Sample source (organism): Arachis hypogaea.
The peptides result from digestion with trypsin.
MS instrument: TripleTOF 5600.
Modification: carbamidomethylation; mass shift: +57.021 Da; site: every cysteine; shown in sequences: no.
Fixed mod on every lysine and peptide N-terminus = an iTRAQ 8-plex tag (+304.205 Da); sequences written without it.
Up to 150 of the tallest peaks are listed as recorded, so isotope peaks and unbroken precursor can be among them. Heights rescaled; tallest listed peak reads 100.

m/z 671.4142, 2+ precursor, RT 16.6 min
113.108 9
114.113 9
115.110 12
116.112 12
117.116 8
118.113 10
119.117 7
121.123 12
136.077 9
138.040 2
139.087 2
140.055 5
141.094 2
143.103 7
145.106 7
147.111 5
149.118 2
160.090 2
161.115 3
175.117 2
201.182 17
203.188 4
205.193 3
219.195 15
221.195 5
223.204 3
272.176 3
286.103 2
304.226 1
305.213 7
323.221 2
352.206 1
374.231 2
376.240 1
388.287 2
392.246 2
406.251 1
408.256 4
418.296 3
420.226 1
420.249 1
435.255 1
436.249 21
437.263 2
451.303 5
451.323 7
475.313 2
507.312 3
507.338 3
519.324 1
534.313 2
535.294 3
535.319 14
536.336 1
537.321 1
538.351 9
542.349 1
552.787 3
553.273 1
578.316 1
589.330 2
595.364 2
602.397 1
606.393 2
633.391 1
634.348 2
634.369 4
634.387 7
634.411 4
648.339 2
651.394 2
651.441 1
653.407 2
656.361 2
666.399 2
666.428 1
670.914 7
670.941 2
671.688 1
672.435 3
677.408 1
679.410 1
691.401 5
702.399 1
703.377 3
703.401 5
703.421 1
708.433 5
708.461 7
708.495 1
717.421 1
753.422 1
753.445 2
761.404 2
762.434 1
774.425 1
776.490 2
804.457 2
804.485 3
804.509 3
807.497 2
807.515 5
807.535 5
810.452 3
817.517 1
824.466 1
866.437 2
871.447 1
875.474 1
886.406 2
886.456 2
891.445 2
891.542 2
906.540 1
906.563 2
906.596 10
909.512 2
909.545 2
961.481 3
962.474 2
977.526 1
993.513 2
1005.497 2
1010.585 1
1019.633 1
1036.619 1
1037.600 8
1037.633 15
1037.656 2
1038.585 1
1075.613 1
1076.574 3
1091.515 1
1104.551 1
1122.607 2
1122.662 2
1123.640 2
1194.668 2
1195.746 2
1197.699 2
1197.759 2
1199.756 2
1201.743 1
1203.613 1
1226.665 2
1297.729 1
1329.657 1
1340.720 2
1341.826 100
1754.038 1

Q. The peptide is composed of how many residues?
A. Its length is 7 residues.

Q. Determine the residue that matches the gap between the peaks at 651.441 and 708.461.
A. Between the peaks lies a gap of 57.020, matching glycine (G), for which the residue mass is 57.021.

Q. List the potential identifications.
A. MVVGISK (fairly confident, 95%)

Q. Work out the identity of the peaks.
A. 113.108: reporter ion; 114.113: reporter ion; 115.110: reporter ion; 116.112: reporter ion; 117.116: reporter ion; 118.113: reporter ion; 119.117: reporter ion; 121.123: reporter ion; 305.213: intact tag; 408.256: a(1); 436.249: b(1); 451.323: y(1); 535.319: b(2); 538.351: y(2); 606.393: a(3); 634.387: b(3); 634.411: y(3)-NH3; 651.441: y(3); 691.401: b(4); 708.461: y(4); 804.485: b(5); 807.515: y(5); 891.542: b(6); 906.596: y(6); 1341.826: prec

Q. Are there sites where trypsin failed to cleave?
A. The peptide contains none.